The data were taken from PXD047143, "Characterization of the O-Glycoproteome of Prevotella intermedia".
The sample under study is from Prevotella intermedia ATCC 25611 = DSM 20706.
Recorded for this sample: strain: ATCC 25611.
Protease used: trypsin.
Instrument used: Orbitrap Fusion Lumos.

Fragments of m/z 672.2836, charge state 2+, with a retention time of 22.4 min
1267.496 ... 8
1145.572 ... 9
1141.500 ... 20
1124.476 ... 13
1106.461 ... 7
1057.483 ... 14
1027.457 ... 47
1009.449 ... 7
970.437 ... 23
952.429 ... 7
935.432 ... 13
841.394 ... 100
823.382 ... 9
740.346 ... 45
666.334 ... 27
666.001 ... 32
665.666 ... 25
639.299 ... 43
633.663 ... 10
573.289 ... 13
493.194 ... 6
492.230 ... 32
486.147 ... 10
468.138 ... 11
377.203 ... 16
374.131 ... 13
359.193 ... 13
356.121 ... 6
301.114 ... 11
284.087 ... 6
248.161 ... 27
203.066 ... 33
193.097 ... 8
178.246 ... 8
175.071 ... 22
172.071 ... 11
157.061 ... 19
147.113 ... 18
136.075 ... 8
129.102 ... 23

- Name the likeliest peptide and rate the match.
  1) SDNGETTFDETK, 99%

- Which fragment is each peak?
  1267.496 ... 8 ?
1145.572 ... 9 ?
1141.500 ... 20 y10
1124.476 ... 13 y10-17
1106.461 ... 7 ?
1057.483 ... 14 ?
1027.457 ... 47 y9
1009.449 ... 7 y9-18
970.437 ... 23 y8
952.429 ... 7 y8-18
935.432 ... 13 ?
841.394 ... 100 y7
823.382 ... 9 y7-18
740.346 ... 45 y6
666.334 ... 27 ?
666.001 ... 32 ?
665.666 ... 25 ?
639.299 ... 43 y5
633.663 ... 10 ?
573.289 ... 13 ?
493.194 ... 6 internal TFDE
492.230 ... 32 y4
486.147 ... 10 b5-17
468.138 ... 11 ?
377.203 ... 16 y3
374.131 ... 13 b4
359.193 ... 13 y3-18
356.121 ... 6 b4-18
301.114 ... 11 internal NGE
284.087 ... 6 ?
248.161 ... 27 y2
203.066 ... 33 b2
193.097 ... 8 ?
178.246 ... 8 ?
175.071 ... 22 a2
172.071 ... 11 internal NG
157.061 ... 19 ?
147.113 ... 18 y1
136.075 ... 8 ?
129.102 ... 23 y1-18

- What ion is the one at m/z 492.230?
  That's y4 at m/z 492.230, in other words the last 4 residues (DETK), charge 1+.

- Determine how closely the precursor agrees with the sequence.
  That is an error of +0.1 ppm, since the calculated m/z is 672.2835.